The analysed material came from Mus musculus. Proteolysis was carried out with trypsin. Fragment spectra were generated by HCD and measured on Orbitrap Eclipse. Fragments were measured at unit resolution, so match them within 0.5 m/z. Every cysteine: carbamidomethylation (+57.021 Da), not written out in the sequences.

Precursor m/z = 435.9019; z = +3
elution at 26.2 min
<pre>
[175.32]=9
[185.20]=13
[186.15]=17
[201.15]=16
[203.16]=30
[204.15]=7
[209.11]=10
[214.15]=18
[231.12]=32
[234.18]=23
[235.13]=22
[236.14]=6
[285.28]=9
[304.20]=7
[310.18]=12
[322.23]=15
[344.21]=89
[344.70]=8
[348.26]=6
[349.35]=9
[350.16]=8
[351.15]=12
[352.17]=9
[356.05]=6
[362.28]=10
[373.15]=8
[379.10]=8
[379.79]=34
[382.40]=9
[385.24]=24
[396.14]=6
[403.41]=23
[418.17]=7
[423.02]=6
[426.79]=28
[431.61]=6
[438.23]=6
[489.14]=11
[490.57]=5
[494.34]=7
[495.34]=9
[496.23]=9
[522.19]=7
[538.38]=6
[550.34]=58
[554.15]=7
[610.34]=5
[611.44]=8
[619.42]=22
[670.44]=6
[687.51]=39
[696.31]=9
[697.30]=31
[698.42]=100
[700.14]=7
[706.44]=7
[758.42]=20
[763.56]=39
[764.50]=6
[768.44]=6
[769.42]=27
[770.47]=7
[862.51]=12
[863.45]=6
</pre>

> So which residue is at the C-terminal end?
R, that is, arginine.

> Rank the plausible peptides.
{"TEVNVGSPHPLR": "confident, 99%"}

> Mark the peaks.
- 385.24: y_3
- 619.42: y_5
- 310.18: y_5²⁺
- 706.44: y_6
- 763.56: y_7
- 382.40: y_7²⁺
- 862.51: y_8
- 489.14: y_9²⁺
- 538.38: y_10²⁺
- 231.12: b_2
- 687.51: b_7
- 344.21: b_7²⁺
- 203.16: a_2
- 764.50: y_7 isotope
- 863.45: y_8 isotope

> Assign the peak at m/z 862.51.
m/z: 862.51 | Ion: y_8 | Description: the last 8 residues (VGSPHPLR), charge 1+

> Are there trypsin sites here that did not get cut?
Missed sites: 0.

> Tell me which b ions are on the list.
b2 and b7.

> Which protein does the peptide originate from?
DNA polymerase kappa (Polk, Q9QUG2), residues 493 to 504.